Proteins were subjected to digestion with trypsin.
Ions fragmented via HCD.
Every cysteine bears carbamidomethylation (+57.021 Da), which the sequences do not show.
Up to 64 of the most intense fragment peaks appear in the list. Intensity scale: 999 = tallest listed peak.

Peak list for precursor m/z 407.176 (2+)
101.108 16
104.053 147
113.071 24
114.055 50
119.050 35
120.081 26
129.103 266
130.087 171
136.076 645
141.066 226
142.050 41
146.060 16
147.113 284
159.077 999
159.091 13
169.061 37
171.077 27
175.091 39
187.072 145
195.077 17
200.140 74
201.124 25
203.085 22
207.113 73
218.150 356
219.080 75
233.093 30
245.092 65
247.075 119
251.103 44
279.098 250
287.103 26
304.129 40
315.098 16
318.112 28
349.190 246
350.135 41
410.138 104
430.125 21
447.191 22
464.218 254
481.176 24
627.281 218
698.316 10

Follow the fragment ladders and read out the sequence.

The 2+ precursor ion, m/z 407.176, has neutral mass 812.337 Da.

The y-ion series, read from the C-terminus, with a start of 19.018 (water plus a proton):
y1 147.113: +128.095 = K
y2 218.150: +71.037 = A
y3 349.190: +131.040 = M
y4 464.218: +115.028 = D
y5 627.281: +163.063 = Y
y6 698.316: +71.035 = A
The last y ion falls 115.03 short of MH+, which corresponds to D

We read the b series from the N-terminus, starting from a proton (1.007):
b? 187.072: +186.065 = a mass that would fit W, or A + D, or E + G
b? 350.135: +163.063 = Y

The peptide matched here is DAYDMAK; its mass is calculated as 812.337 Da.

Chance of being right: 0.99
Peak annotations: 147.113 [y1] | 218.150 [y2] | 349.190 [y3] | 464.218 [y4] | 627.281 [y5] | 698.316 [y6] | 187.072 [b2] | 350.135 [b3] | 129.103 [y1-H2O] | 130.087 [y1-NH3] | 200.140 [y2-H2O] | 201.124 [y2-NH3] | 447.191 [y4-NH3] | 169.061 [b2-H2O] | 159.077 [a2] | 175.091 [int(MA-CO)] | 203.085 [int(MA)] | 219.080 [int(DM-CO)] | 247.075 [int(DM)] | 251.103 [int(YD-CO)] | 279.098 [int(YD)] | 318.112 [int(DMA)] | 410.138 [int(YDM)] | 481.176 [int(AYDM)] | 101.108 [imm K] | 104.053 [imm M] | 136.076 [imm Y]